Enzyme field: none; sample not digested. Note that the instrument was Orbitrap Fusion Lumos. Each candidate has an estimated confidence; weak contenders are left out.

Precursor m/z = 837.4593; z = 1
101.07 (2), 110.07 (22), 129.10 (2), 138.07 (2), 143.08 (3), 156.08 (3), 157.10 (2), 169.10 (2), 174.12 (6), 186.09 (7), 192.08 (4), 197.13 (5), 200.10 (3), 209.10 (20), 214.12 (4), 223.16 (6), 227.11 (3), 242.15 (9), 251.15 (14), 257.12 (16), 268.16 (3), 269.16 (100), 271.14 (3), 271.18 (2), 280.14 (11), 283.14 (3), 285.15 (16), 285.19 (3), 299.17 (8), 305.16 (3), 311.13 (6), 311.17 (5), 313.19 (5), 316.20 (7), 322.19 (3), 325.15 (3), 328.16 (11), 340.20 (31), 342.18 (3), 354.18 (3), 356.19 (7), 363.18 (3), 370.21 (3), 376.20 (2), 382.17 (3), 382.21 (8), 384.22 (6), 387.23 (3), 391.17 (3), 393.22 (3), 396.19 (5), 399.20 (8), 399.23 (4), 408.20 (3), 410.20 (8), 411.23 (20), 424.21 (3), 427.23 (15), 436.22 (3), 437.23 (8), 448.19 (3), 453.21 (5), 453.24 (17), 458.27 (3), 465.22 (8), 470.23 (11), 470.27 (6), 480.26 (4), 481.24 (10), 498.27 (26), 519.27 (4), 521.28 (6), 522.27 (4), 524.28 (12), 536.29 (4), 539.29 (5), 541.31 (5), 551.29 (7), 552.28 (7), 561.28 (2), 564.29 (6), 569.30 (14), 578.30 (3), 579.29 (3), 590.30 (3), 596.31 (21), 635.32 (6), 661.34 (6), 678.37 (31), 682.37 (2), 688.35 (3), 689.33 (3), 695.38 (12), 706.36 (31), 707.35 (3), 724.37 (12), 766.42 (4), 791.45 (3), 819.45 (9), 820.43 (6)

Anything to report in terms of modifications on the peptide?
No modifications to list.

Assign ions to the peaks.
101.07 -> imm Q | 110.07 -> imm H | 129.10 -> internal VG-CO | 143.08 -> b2+ | 157.10 -> internal VG | 186.09 -> internal GQ | 200.10 -> internal QA | 209.10 -> internal AH | 242.15 -> b3+ | 251.15 -> y2-H2O+ | 257.12 -> internal GQA | 269.16 -> y2+ | 271.14 -> internal QAA | 271.18 -> a4+ | 280.14 -> internal AAH | 285.15 -> internal VGQ | 299.17 -> b4+ | 322.19 -> y3-H2O+ | 328.16 -> internal GQAA | 340.20 -> y3+ | 356.19 -> internal AVGQ | 393.22 -> y4-H2O+ | 399.23 -> a5+ | 408.20 -> internal QAAH | 410.20 -> b5-NH3+ | 411.23 -> y4+ | 427.23 -> b5+ | 470.27 -> a6+ | 480.26 -> b6-H2O+ | 481.24 -> b6-NH3+ | 498.27 -> b6+ | 522.27 -> y5-NH3+ | 539.29 -> y5+ | 541.31 -> a7+ | 551.29 -> b7-H2O+ | 552.28 -> b7-NH3+ | 569.30 -> b7+ | 579.29 -> y6-NH3+ | 596.31 -> y6+ | 678.37 -> a8+ | 688.35 -> b8-H2O+ | 689.33 -> b8-NH3+ | 695.38 -> y7+ | 706.36 -> b8+ | 766.42 -> y8+ | 819.45 -> precursor-H2O+ | 820.43 -> precursor-NH3+

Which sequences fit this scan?
- AAVGQAAHL (secure)

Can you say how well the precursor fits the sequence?
A theoretical m/z of 837.4577 puts the error at +1.9 ppm.

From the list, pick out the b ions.
b2, b3, b4, b5, b6, b7 and b8.

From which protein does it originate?
Cytochrome P450 1B1 (CYP1B1, Q16678, Homo sapiens), residues 64 to 72.

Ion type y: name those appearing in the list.
y2, y3, y4, y5, y6, y7 and y8.